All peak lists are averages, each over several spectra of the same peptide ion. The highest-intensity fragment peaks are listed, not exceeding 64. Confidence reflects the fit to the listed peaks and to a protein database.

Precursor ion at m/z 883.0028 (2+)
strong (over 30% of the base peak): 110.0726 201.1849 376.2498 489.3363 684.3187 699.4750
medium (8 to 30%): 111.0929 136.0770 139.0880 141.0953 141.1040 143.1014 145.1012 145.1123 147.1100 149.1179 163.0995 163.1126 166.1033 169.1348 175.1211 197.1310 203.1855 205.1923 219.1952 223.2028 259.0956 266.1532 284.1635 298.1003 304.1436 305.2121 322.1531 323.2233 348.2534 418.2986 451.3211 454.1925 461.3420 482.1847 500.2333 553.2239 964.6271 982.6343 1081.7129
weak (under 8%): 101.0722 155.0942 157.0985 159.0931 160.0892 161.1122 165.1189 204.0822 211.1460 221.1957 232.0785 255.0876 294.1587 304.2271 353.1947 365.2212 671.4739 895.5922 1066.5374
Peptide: (+304.21)-ALPLPVSVPSHC(+57.02)AL (prob. 99%)
Modifications: an iTRAQ 8-plex tag on the N-terminus and carbamidomethylation on C12; Chemical formula: C73[13C]7H133N20[15N]O21S; Monoisotopic mass: 1763.9911 Da; Source protein: Malonyl CoA-acyl carrier protein transacylase (fabD, P0AAI9); Location: 191-204; Protein's organism: Escherichia coli; Residues whose order the peaks leave open: P3-L4, P5-V6, P9-S10, H11-L14
Ion assignments: 110.0726 immonium H | 169.1348 internal PV-CO | 197.1310 internal PV | 204.0822 internal C(+57.02)A-CO | 211.1460 internal LP | 232.0785 internal C(+57.02)A | 266.1532 internal PVS-H2O | 284.1635 internal PVS | 298.1003 internal HC(+57.02) | 304.1436 internal PSH-H2O | 305.2121 tag ion | 322.1531 internal PSH | 348.2534 a1 | 376.2498 b1 | 461.3420 a2 | 482.1847 internal PSHC(+57.02) | 489.3363 b2 | 500.2333 y4 | 553.2239 internal PSHC(+57.02)A | 671.4739 a4 | 684.3187 y6 | 699.4750 b4 | 895.5922 b6 | 964.6271 b7-H2O | 982.6343 b7 | 1066.5374 y10 | 1081.7129 b8

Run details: Species: Escherichia coli. The fragmentation method was HCD.